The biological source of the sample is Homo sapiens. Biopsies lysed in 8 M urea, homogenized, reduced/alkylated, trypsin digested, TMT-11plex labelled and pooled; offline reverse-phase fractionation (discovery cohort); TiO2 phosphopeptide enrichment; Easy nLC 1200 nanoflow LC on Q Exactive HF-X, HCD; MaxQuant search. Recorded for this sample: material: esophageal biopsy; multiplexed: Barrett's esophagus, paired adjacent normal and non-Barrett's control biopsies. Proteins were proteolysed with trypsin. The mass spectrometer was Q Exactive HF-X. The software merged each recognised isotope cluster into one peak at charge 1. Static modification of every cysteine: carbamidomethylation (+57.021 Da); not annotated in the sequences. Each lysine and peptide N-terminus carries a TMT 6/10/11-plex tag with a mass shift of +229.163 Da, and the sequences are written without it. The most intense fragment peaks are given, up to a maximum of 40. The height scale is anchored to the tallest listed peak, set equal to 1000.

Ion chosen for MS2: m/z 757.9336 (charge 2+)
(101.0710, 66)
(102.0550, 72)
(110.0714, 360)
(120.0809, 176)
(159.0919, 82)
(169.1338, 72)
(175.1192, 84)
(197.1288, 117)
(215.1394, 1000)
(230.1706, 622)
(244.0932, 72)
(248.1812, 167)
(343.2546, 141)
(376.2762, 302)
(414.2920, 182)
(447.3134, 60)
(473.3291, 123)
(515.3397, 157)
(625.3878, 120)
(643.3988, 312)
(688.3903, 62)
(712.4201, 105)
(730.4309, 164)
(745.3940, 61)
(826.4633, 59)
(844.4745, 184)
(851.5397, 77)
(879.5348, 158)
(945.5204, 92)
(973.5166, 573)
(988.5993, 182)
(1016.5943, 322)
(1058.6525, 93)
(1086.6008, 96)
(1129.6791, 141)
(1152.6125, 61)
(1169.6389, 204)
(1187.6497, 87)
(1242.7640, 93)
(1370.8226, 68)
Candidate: LATQSNEITIPV - confident, 99%
Modifications: only the fixed ones
Calculated mass: 1513.8555 Da
Error: -1.9 ppm
Intensity explained: 62%
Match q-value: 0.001
From protein: Heat shock protein beta-1 (HSPB1, P04792)
Protein positions: 172-183
Protein's organism: Homo sapiens
Order not shown by the fragments: P11-V12
Peaks accounted for: 101.07: immonium Q; 102.06: immonium E; 197.13: y2-H2O; 215.14: y2; 230.17: tag ion; 244.09: int NE; 343.25: b1; 414.29: b2; 515.34: b3; 625.39: b4-H2O; 643.40: b4; 712.42: b5-H2O; 730.43: b5; 826.46: b6-H2O; 844.47: b6; 945.52: a7; 973.52: b7; 1086.60: b8; 1169.64: b9-H2O; 1187.65: b9